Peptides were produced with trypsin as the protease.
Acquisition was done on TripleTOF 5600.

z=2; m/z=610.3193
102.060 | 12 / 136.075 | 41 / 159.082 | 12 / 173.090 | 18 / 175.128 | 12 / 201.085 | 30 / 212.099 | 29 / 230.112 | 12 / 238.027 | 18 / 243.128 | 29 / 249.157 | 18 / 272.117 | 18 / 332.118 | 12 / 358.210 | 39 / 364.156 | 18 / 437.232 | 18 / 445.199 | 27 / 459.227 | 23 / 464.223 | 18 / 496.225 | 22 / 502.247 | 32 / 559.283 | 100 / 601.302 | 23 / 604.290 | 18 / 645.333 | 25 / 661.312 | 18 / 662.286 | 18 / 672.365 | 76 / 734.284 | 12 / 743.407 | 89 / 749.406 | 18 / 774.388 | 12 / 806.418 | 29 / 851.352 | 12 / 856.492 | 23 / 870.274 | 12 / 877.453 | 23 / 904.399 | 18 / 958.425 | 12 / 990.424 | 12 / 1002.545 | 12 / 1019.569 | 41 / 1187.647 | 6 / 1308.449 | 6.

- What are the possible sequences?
  AEYLAIGGSPNK
Chance of being right: 0.99

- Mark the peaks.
  559.28	y6+
743.41	y8+
672.37	y7+
136.08	immonium Y
1019.57	y10+
358.21	y3+
201.09	b2+
459.23	b4-H2O+
856.49	y9+
173.09	a2+
364.16	b3+
1002.55	y10-NH3+

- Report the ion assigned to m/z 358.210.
  m/z 358.210 represents y3+, namely the last 3 residues (PNK), charge 1+.